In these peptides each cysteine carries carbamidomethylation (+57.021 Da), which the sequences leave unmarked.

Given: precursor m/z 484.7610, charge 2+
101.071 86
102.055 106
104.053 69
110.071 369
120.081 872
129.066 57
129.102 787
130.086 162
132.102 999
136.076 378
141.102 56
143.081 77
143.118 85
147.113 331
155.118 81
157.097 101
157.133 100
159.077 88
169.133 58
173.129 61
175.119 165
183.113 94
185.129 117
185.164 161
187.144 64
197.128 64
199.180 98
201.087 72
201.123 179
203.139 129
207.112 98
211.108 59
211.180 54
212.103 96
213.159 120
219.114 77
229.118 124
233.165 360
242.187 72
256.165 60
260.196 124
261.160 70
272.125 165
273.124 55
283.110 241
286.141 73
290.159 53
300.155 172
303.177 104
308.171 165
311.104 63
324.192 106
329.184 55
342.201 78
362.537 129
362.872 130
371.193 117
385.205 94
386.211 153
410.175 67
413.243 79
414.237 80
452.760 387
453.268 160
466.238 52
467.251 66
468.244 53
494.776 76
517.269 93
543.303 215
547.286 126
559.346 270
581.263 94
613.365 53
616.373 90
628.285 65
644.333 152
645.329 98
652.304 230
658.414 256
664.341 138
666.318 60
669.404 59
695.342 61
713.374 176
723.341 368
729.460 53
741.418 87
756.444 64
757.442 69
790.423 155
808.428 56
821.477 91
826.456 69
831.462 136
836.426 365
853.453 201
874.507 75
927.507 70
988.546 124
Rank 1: M[+15.9949]YVGEILK [90%]
Mods: oxidation on M1 | Theoretical neutral mass: 967.5049 Da | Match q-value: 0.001 | Observed mass: 967.507 Da | Residues whose order the peaks leave open: G4-I6
Ion assignments: y1 147.11 | y2 260.20 | y5 559.35 | y6 658.41 | y7 821.48 | b2 311.10 | b3 410.18 | y1-H2O 129.10 | y1-NH3 130.09 | y2-H2O 242.19 | b6-CH4SO 645.33 | a2 283.11 | parent-CH4SO++ 452.76 | imm(E) 102.06 | imm(M) 104.05 | imm(Y) 136.08

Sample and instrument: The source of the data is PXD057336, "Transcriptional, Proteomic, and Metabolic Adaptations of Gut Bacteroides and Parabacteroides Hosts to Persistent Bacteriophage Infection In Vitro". Protein cleavage by trypsin. The spectra come from Orbitrap Exploris 480, and fragmentation was by HCD.